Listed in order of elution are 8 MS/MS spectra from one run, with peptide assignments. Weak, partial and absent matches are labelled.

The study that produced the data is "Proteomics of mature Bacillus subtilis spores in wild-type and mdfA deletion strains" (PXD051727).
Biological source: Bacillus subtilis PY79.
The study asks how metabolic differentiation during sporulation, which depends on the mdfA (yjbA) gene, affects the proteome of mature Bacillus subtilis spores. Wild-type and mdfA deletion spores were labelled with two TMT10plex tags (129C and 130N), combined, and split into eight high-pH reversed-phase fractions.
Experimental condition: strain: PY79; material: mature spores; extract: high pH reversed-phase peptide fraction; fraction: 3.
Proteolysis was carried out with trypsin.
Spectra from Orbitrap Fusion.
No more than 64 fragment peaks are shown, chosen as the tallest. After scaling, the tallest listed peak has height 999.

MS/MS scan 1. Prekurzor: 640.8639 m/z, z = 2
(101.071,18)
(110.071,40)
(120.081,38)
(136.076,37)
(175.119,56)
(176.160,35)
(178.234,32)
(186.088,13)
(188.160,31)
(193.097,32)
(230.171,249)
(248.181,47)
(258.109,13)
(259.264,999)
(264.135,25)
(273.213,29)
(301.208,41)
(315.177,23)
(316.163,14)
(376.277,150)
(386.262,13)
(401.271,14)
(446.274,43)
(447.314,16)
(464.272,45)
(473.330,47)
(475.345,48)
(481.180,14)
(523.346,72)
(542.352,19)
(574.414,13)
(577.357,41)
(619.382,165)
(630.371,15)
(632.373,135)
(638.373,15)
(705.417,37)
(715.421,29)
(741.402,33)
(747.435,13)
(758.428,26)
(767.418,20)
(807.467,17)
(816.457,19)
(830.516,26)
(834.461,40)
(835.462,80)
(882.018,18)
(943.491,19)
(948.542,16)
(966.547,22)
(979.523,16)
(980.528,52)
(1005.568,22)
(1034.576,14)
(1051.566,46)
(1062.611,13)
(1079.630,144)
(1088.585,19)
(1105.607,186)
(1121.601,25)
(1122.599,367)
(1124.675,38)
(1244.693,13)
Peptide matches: {"(tmt)-AYLQELGTR at M+1": "confident, 99%"}
Peak assignments: tag ion at 230.17, b8 at 1105.61, b5 isotope at 835.46, y1 at 175.12, y8 isotope at 980.53, b2 at 464.27, y4 at 446.27, b1 at 301.21, b3 at 577.36, b5 at 834.46, b4 at 705.42, imm. Y at 136.08, a1 at 273.21, y3-H2O at 315.18, b8-NH3 at 1088.59, y7 at 816.46, imm. Q at 101.07, y8 at 979.52, y3-NH3 at 316.16

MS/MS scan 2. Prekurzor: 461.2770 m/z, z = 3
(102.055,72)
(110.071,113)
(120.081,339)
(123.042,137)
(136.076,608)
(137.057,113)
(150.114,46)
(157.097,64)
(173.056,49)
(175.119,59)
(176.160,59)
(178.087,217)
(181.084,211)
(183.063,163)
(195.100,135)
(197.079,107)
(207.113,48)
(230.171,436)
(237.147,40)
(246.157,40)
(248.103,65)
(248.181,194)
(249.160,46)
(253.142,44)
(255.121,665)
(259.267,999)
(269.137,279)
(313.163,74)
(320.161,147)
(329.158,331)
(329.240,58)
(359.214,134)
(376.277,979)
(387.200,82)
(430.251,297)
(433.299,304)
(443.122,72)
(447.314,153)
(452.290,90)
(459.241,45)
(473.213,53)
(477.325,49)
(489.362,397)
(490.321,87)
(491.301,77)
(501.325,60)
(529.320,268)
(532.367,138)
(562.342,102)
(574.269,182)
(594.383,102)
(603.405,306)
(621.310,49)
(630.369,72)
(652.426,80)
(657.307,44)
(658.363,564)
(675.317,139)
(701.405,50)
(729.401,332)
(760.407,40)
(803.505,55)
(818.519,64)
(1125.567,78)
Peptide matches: {"(tmt)-EAVEAYIK(tmt) at M+1": "confident, 99%"}
Peak assignments: y1 at 376.28, imm. Y at 136.08, b4 at 658.36, tag ion at 230.17, y2 at 489.36, b5 at 729.40, b2 at 430.25, b3 at 529.32, b1 at 359.21, y3 at 652.43, imm. E at 102.06, a4 at 630.37, a3 at 501.33, a5 at 701.41

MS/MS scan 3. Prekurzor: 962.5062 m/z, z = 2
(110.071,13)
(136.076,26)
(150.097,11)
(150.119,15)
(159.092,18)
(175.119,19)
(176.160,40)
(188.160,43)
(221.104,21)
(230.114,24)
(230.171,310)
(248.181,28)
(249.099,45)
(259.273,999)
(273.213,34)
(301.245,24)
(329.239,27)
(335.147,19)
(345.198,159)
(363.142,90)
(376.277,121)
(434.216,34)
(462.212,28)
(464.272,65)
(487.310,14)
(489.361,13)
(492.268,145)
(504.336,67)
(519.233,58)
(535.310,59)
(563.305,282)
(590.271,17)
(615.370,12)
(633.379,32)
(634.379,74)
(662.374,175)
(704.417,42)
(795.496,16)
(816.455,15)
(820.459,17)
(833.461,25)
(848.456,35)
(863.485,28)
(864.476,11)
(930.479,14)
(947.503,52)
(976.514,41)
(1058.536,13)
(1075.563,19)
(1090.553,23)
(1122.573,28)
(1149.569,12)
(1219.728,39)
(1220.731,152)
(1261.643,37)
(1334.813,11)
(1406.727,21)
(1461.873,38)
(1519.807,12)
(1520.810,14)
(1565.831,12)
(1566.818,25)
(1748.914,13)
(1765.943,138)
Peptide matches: {"(tmt)-DFAVWQNEAEQK(tmt) at M+1": "confident, 99%"}
Peak assignments: tag ion at 230.17, b3 at 563.31, b4 at 662.37, b1 at 345.20, b2 at 492.27, y1 at 376.28, a4 at 634.38, y2 at 504.34, a2 at 464.27, a3 at 535.31, y6 at 947.50, y4 at 704.42, b6 at 976.51, y8 at 1261.64, b5 at 848.46, y3 at 633.38, y5 at 833.46, b7 at 1090.55, y7 at 1075.56, imm. W at 159.09, a5 at 820.46, y2-NH3 at 487.31, y6-NH3 at 930.48, y7-NH3 at 1058.54, y3-H2O at 615.37

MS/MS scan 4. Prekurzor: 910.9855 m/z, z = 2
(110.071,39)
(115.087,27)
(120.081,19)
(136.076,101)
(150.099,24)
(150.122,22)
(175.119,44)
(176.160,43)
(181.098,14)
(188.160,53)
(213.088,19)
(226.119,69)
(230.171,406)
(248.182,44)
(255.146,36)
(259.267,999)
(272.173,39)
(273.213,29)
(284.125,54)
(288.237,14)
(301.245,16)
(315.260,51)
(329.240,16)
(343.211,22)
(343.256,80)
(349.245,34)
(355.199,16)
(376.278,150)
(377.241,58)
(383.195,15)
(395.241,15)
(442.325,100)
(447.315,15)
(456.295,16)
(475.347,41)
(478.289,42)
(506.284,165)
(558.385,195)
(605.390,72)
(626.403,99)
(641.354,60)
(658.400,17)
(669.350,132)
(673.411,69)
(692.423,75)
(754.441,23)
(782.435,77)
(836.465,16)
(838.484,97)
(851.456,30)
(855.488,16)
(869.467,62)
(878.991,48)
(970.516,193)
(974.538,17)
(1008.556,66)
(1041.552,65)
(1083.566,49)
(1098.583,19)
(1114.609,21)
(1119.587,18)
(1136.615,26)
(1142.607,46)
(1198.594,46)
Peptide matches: {"(tmt)-FEYISVDN(deam)M(ox)VK(tmt) at M+1": "probable, 85%", "none of these": "unlikely, 15%"}
Peak assignments: tag ion at 230.17, y3-CH4SO at 558.39, b2 at 506.28, y1 at 376.28, b3 at 669.35, imm. Y at 136.08, b4 at 782.44, y4-CH4SO at 673.41, b5 at 869.47, a3 at 641.35, b1 at 377.24, b7 at 1083.57, b8 at 1198.59, a2 at 478.29, y2 at 475.35, a1 at 349.25, b5-H2O at 851.46, a4 at 754.44, imm. F at 120.08, y7-CH4SO at 974.54

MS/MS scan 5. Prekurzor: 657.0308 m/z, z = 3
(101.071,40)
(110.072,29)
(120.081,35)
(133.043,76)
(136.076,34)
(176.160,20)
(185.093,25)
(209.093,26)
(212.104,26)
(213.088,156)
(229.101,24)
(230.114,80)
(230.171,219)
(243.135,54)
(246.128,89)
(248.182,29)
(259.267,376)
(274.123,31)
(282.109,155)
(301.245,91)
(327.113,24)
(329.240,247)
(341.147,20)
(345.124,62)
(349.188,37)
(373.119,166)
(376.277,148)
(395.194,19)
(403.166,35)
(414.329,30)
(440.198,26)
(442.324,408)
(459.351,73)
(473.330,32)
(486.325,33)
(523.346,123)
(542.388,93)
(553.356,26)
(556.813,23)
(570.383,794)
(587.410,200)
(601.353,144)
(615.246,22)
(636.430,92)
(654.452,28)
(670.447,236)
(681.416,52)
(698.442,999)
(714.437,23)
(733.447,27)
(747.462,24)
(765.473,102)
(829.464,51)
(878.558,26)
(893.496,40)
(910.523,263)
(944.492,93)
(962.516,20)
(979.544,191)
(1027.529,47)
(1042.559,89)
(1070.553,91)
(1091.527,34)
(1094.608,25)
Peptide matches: {"K(tmt)QDIDDM(ox)IELFK(tmt)": "probable, 90%"}
Peak assignments: tag ion at 230.17, y1 at 376.28, b3 at 601.35, y2 at 523.35, y4 at 765.47, b6 at 944.49, y3 at 636.43, b5 at 829.46, b7-CH4SO at 1027.53, imm. Q at 101.07, imm. F at 120.08, b7 at 1091.53, b2 at 486.33, y5 at 878.56, y4-H2O at 747.46, b4 at 714.44

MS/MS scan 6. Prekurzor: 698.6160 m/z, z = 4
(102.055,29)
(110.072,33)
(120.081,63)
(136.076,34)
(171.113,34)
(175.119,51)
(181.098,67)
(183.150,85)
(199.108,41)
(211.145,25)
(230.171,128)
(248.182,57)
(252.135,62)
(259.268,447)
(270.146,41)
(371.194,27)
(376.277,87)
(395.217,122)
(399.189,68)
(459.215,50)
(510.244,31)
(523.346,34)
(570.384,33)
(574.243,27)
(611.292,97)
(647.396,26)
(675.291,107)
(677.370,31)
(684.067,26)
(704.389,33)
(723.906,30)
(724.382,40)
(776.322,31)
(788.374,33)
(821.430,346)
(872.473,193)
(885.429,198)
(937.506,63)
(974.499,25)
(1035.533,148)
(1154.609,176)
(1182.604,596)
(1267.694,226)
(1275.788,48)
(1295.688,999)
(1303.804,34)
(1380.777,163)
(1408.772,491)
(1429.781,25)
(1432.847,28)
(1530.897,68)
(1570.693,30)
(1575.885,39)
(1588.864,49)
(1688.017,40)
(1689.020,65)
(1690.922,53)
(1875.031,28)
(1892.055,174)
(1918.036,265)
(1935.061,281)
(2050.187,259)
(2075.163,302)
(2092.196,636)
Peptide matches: {"(tmt)-IREEDYFLIPTAEVPITN(deam)M(ox)HR at M+1": "likely, 70%", "none of these": "unlikely, 30%"}
Peak assignments: b8 at 1295.69, b7 at 1182.60, b9 at 1408.77, y7-CH4SO at 821.43, a8 at 1267.69, y7 at 885.43, b5 at 872.47, a7 at 1154.61, a9 at 1380.78, b6 at 1035.53, tag ion at 230.17, y3-CH4SO at 395.22, y5 at 675.29, y5-CH4SO at 611.29, int(PTAE) at 399.19, imm. F at 120.08, int(PTA-H2O) at 252.14, y1 at 175.12, y3 at 459.22, b11-H2O at 1588.86, int(PTA) at 270.15, imm. Y at 136.08, imm. H at 110.07, y6 at 788.37, y4-CH4SO at 510.24, imm. E at 102.06, y4 at 574.24

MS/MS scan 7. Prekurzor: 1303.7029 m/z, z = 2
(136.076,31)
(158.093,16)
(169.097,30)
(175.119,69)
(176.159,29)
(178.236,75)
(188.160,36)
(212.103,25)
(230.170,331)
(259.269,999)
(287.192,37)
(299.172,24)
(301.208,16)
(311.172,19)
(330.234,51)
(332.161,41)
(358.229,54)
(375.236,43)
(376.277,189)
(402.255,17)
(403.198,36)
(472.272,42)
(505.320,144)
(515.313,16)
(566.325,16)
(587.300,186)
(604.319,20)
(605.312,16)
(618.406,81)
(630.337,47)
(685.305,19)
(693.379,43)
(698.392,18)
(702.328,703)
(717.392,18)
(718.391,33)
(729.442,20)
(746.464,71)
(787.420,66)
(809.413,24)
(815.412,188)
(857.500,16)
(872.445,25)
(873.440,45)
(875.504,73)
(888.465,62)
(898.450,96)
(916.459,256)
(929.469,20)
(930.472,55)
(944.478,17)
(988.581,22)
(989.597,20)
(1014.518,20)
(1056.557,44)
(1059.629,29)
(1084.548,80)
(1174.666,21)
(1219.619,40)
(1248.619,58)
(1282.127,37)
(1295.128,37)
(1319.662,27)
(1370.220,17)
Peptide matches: {"(tmt)-GANDDITPAYALNALEQIEK(tmt) at M+2": "likely, 65%", "(tmt)-GANDDITPAYALN(deam)ALEQIEK(tmt) at M+1": "unlikely, 30%"}
Peak assignments (best match): b5 at 702.33, tag ion at 230.17, b7 at 916.46, y1 at 376.28, b6 at 815.41, b4 at 587.30, y2 at 505.32, b7-H2O at 898.45, y3 at 618.41, b9 at 1084.55, y5 at 875.50, y4 at 746.46, a6 at 787.42, a7 at 888.47, b2 at 358.23, a2 at 330.23, a9 at 1056.56, b3 at 472.27, int(PAY) at 332.16, b1 at 287.19, int(PAYA) at 403.20, imm. Y at 136.08, int(PA) at 169.10, y7 at 1059.63, int(ALN) at 299.17, y6 at 988.58, y4-NH3 at 729.44, b5-NH3 at 685.31, y5-H2O at 857.50

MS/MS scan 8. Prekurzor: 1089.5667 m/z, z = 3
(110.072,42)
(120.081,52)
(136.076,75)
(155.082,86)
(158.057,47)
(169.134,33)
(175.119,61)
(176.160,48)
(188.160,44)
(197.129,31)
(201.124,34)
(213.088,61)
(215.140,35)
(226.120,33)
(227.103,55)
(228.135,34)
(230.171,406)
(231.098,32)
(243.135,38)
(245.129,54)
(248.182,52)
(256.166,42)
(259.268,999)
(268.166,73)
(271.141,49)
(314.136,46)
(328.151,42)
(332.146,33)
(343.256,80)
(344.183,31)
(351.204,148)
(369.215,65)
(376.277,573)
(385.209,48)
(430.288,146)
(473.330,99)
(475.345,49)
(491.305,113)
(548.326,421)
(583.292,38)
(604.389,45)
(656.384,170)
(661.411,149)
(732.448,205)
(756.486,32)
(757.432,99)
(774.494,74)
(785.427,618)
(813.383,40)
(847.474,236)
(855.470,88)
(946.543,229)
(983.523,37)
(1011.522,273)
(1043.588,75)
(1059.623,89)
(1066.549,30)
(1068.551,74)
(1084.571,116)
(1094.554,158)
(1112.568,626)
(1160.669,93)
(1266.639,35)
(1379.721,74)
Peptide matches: {"(tmt)-LSPEEPETPGLTMTETYTLVDALGDK(tmt) at M+1": "confident, 99%"}
Peak assignments: b8 at 1112.57, b5 at 785.43, y1 at 376.28, y3 at 548.33, tag ion at 230.17, b7 at 1011.52, y6 at 847.47, y7 at 946.54, y5 at 732.45, b4 at 656.38, b8-H2O at 1094.55, y4 at 661.41, b2 at 430.29, a8 at 1084.57, y2 at 491.31, a5 at 757.43, y9 at 1160.67, y8 at 1059.62, int(PG) at 155.08, b1 at 343.26, imm. Y at 136.08, b11 at 1379.72, int(PGL) at 268.17, int(TPGL) at 369.22, int(ET-H2O) at 213.09, int(PE) at 227.10, int(SPE) at 314.14, int(PET) at 328.15, a7 at 983.52, int(LT) at 215.14, b10 at 1266.64, int(TET) at 332.15, int(ET) at 231.10, int(LT-H2O) at 197.13